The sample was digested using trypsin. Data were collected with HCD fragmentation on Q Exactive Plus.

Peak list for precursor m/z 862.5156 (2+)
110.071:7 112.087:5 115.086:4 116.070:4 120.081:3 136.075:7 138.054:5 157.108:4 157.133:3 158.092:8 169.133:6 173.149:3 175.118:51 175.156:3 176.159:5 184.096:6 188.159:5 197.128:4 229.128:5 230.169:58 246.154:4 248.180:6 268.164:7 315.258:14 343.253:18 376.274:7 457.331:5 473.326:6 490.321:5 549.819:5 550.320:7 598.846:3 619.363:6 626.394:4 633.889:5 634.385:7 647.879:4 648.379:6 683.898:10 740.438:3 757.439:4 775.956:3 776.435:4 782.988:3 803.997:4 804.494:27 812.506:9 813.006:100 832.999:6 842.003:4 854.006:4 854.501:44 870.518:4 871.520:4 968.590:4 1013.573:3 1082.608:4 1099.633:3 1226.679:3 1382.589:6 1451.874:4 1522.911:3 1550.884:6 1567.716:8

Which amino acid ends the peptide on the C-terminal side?
Arginine, symbol R.

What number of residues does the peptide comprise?
It has 12 residues.

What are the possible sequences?
* [TMT6plex]-LREELK[Succinyl]PVALAR, probability 90%

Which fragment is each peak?
- tag ion, 230.169
- y_1, 175.118
- y_7, 854.501
- b_1, 343.253
- a_1, 315.258
- y_1-NH3, 158.092
- int PVA, 268.164
- b_6^2 M+1, 550.320
- b_6^2, 549.819
- y_2-NH3, 229.128
- imm(R-NH3), 112.087
- y_2, 246.154
- y_6, 626.394
- precursor-NH3^2, 854.006
- b_4, 757.439
- b_8^2, 647.879
- y_1-H2O, 157.108
- b_5, 870.518